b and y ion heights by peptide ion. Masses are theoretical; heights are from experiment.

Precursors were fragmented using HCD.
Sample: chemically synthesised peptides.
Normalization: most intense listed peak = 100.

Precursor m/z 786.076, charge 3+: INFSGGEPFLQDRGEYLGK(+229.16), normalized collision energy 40
228.134 / 94 [b2+]
375.203 / 8 [b3+]
376.276 / 33 [y1+]
433.297 / 54 [y2+]
526.309 / 46 [y7++]
546.381 / 26 [y3+]
583.822 / 7 [y8++]
647.851 / 12 [y9++]
704.393 / 15 [y10++]
709.445 / 27 [y4+]
777.927 / 10 [y11++]
826.454 / 100 [y12++]
838.487 / 8 [y5+]
890.975 / 5 [y13++]
895.509 / 36 [y6+]
919.486 / 11 [y14++]
947.997 / 31 [y15++]
991.513 / 39 [y16++]
1051.610 / 6 [y7+]
1065.047 / 15 [y17++]
1122.068 / 4 [y18++]
1166.637 / 3 [y8+]
1407.779 / 3 [y10+]
1651.901 / 3 [y12+]

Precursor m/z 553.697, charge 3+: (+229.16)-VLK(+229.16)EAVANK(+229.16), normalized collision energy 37
329.239 / 63 [b1+]
376.276 / 66 [y1+]
400.294 / 32 [b3++]
442.323 / 25 [b2+]
464.815 / 89 [b4++]
490.319 / 44 [y2+]
500.334 / 100 [b5++]
549.868 / 85 [b6++]
561.356 / 100 [y3+]
585.387 / 35 [b7++]
609.385 / 33 [y7++]
642.408 / 25 [b8++]
660.424 / 48 [y4+]
665.927 / 82 [y8++]
731.461 / 37 [y5+]
860.504 / 18 [y6+]
1098.729 / 7 [b6+]

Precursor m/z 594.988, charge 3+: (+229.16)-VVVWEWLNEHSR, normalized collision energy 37
175.119 / 13 [y1+]
200.109 / 3 [y3++]
262.151 / 12 [y2+]
264.630 / 1 [y4++]
321.651 / 6 [y5++]
329.239 / 23 [b1+]
378.193 / 5 [y6++]
399.210 / 23 [y3+]
428.307 / 53 [b2+]
471.233 / 4 [y7++]
527.375 / 100 [b3+]
528.253 / 16 [y4+]
642.295 / 77 [y5+]
713.455 / 51 [b4+]
755.379 / 57 [y6+]
842.497 / 93 [b5+]
941.459 / 39 [y7+]
1028.577 / 12 [b6+]
1070.501 / 14 [y8+]
1256.581 / 2 [y9+]

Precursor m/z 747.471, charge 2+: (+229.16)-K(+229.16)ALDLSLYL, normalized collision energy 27
295.165 / 12 [y2+]
408.249 / 1 [y3+]
443.792 / 27 [b4++]
500.334 / 8 [b5++]
543.850 / 29 [b6++]
587.428 / 1 [b1+]
600.392 / 97 [b7++]
681.924 / 100 [b8++]
771.549 / 1 [b3+]
886.576 / 2 [b4+]
999.660 / 2 [b5+]
1086.692 / 3 [b6+]
1199.776 / 4 [b7+]

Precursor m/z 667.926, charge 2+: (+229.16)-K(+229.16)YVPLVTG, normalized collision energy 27
177.087 / 9 [y2+]
276.155 / 4 [y3+]
473.810 / 3 [b4++]
486.292 / 15 [y5+]
530.352 / 47 [b5++]
579.886 / 100 [b6++]
587.428 / 2 [b1+]
630.410 / 39 [b7++]
750.491 / 2 [b2+]
849.560 / 16 [b3+]
1059.697 / 3 [b5+]
1158.765 / 3 [b6+]

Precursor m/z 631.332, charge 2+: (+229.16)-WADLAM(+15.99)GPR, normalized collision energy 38
175.119 / 18 [y1+]
272.172 / 15 [y2+]
329.193 / 30 [y3+]
416.250 / 34 [b1+]
487.287 / 14 [b2+]
547.266 / 2 [y5+]
602.314 / 100 [b3+]
660.350 / 12 [y6+]
715.398 / 25 [b4+]
775.377 / 2 [y7+]
786.435 / 30 [b5+]
846.414 / 5 [y8+]
933.470 / 3 [b6+]
990.492 / 2 [b7+]
1087.544 / 1 [b8+]

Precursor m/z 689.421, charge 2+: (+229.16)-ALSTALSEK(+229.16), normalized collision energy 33
301.207 / 100 [b1+]
376.276 / 73 [y1+]
414.291 / 79 [b2+]
501.323 / 44 [b3+]
505.318 / 25 [y2+]
592.350 / 74 [y3+]
602.371 / 34 [b4+]
673.408 / 57 [b5+]
705.434 / 45 [y4+]
776.472 / 36 [y5+]
786.492 / 46 [b6+]
873.524 / 16 [b7+]
877.519 / 33 [y6+]
964.551 / 59 [y7+]
1002.567 / 21 [b8+]
1077.635 / 39 [y8+]

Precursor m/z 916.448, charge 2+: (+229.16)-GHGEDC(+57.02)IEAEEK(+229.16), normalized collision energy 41
287.192 / 64 [b1+]
376.276 / 77 [y1+]
424.251 / 50 [b2+]
443.190 / 11 [b6++]
481.272 / 21 [b3+]
505.318 / 43 [y2+]
610.315 / 32 [b4+]
634.361 / 25 [y3+]
705.398 / 42 [y4+]
725.342 / 100 [b5+]
834.441 / 31 [y5+]
885.372 / 31 [b6+]
998.456 / 22 [b7+]
1107.555 / 18 [y7+]
1127.499 / 39 [b8+]
1198.536 / 14 [b9+]
1222.582 / 9 [y8+]
1327.579 / 6 [b10+]
1408.646 / 15 [y10+]

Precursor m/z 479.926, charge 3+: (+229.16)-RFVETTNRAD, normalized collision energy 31
134.045 / 29 [y1+]
193.639 / 13 [b1++]
205.082 / 19 [y2+]
267.173 / 13 [b2++]
316.708 / 19 [b3++]
381.229 / 100 [b4++]
431.753 / 26 [b5++]
475.226 / 42 [y4+]
482.277 / 39 [b6++]
539.298 / 35 [b7++]
576.274 / 55 [y5+]
677.321 / 100 [y6+]
806.364 / 48 [y7+]

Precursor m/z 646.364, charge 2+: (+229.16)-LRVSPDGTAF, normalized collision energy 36
166.086 / 30 [y1+]
237.123 / 13 [y2+]
343.254 / 3 [b1+]
391.758 / 1 [b5++]
449.271 / 100 [b6++]
477.782 / 17 [b7++]
499.355 / 5 [b2+]
528.306 / 37 [b8++]
563.825 / 18 [b9++]
598.424 / 1 [b3+]
607.272 / 4 [y6+]
685.456 / 4 [b4+]
694.304 / 2 [y7+]
897.536 / 19 [b6+]
949.474 / 2 [y9+]
954.557 / 12 [b7+]
1055.605 / 8 [b8+]
1126.642 / 3 [b9+]

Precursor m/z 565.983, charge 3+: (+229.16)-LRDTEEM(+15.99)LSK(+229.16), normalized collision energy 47
250.181 / 12 [b2++]
307.695 / 37 [b3++]
343.254 / 17 [b1+]
358.219 / 5 [b4++]
376.276 / 60 [y1+]
422.740 / 31 [b5++]
463.308 / 100 [y2+]
487.261 / 43 [b6++]
499.355 / 4 [b2+]
560.779 / 3 [b7++]
576.392 / 32 [y3+]
614.382 / 7 [b3+]
715.430 / 2 [b4+]
844.473 / 8 [b5+]
973.515 / 12 [b6+]